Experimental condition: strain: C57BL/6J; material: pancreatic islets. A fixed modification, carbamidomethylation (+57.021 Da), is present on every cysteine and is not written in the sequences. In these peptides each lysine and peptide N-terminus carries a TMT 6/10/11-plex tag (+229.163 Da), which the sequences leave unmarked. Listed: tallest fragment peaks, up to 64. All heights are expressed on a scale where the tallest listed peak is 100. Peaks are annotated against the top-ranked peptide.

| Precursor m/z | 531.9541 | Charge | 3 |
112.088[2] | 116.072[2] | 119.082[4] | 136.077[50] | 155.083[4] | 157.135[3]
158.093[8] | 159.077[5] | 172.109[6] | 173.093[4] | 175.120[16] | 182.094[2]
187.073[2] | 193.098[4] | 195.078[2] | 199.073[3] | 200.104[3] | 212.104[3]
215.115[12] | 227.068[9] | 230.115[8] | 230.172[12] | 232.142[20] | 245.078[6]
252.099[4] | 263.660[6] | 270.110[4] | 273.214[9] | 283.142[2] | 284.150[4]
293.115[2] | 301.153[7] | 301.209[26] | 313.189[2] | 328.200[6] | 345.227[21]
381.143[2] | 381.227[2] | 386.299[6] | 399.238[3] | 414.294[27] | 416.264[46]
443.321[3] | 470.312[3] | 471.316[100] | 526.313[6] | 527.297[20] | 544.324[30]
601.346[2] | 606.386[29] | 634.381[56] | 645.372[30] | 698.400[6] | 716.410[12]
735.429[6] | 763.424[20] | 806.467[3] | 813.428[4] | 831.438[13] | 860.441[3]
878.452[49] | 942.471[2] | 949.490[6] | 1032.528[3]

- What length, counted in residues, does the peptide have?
  Residue count: 13.

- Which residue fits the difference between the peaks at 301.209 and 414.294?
  A residue mass of 113.084, that of leucine or isoleucine (L/I), matches the observed gap of 113.085.

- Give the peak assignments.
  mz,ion
175.12,y1 +R
232.14,y2 +G
345.23,y3 +L
416.26,y4 +A
544.32,y5 +Q
645.37,y6 +T
716.41,y7 +A
831.44,y8 +N[Deamidated]
301.21,b1 +A
414.29,b2 +L
471.32,b3 +G
634.38,b4 +Y
763.42,b5 +E
878.45,b6 +N[Deamidated]
949.49,b7 +A
158.09,y1-NH3
215.12,y2-NH3
328.20,y3-NH3
399.24,y4-NH3
527.30,y5-NH3
698.40,y7-H2O
813.43,y8-H2O
942.47,y9-H2O
860.44,b6-H2O
1032.53,b8-H2O
273.21,a1
386.30,a2
443.32,a3
606.39,a4
735.43,a5
155.08,int. AT-H2O
159.08,int. N[Deamidated]A-CO
172.11,int. QA-CO
173.09,int. AT
187.07,int. N[Deamidated]A
200.10,int. QA
212.10,int. TQ-H2O
227.07,int. EN[Deamidated]-H2O
230.12,int. TQ
245.08,int. EN[Deamidated]
283.14,int. ATQ-H2O
293.12,int. YE
301.15,int. ATQ
313.19,int. QAL
112.09,immonium R-NH3
136.08,immonium Y
230.17,tag ion

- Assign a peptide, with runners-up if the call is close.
  ALGYEN[Deamidated]ATQALGR (0.99)

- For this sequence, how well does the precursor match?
  theoretical_mz=531.9527; error=+2.7 ppm.

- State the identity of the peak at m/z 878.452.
  The ion b6 accounts for m/z 878.452: the first 6 residues (ALGYEN), charge 1+.

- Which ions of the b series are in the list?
  b1, b2, b3, b4, b5, b6 and b7.